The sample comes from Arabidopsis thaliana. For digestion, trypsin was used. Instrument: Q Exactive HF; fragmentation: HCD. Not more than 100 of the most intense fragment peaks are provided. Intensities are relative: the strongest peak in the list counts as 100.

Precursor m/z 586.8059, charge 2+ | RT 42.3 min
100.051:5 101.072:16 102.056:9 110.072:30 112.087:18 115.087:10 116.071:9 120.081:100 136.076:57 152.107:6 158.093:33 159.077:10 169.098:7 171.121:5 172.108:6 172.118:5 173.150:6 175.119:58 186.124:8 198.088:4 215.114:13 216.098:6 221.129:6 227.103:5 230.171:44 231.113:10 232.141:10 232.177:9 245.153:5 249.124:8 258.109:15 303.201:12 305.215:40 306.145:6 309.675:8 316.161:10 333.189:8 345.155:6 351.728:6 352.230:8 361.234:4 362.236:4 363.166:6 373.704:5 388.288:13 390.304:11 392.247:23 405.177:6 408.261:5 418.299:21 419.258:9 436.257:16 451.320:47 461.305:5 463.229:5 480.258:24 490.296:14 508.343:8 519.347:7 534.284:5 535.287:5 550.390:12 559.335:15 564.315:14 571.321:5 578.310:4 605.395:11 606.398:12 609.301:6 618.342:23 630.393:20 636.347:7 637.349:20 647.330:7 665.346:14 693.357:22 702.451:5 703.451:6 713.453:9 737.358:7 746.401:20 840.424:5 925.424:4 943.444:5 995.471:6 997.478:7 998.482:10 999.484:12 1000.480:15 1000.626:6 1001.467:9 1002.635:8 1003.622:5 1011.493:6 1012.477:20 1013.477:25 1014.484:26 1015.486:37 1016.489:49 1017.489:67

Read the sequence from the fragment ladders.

With a charge of 2+, the precursor at m/z 586.8059 amounts to 1171.597 Da as a neutral molecule.

y ladder (C-terminus first), start = water + proton (19.018):
y1 175.119: +156.101 = R
y2 232.141: +57.022 = G
y3 333.189: +101.048 = T
y4 480.258: +147.069 = F
y5 609.301: +129.043 = E
y6 737.358: +128.057 = Q
Last y -> MH+ (whole peptide): 435.25 = M with the terminal +304.21

b series read N-terminus first; origin at a proton (1.007):
b1 436.257: +435.250 = M with the terminal +304.21
b2 564.315: +128.058 = Q
b3 693.357: +129.042 = E
b4 840.424: +147.067 = F
Spacing between the final b ion and MH+ minus water: 314.17 = residues not identified by this step

The spectrum matches [+304.2071]-MQEFTGR, whose calculated mass is 1171.598 Da.

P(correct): 0.99
Ion assignments:
* 175.119 = y1
* 232.141 = y2
* 333.189 = y3
* 480.258 = y4
* 609.301 = y5
* 737.358 = y6
* 436.257 = b1
* 564.315 = b2
* 693.357 = b3
* 840.424 = b4
* 158.093 = y1-NH3
* 215.114 = y2-NH3
* 316.161 = y3-NH3
* 463.229 = y4-NH3
* 408.261 = a1
* 306.145 = int(FTG)
* 405.177 = int(QEF)
* 101.072 = imm Q
* 102.056 = imm E
* 112.087 = imm R-NH3
* 120.081 = imm F
* 305.215 = cleaved tag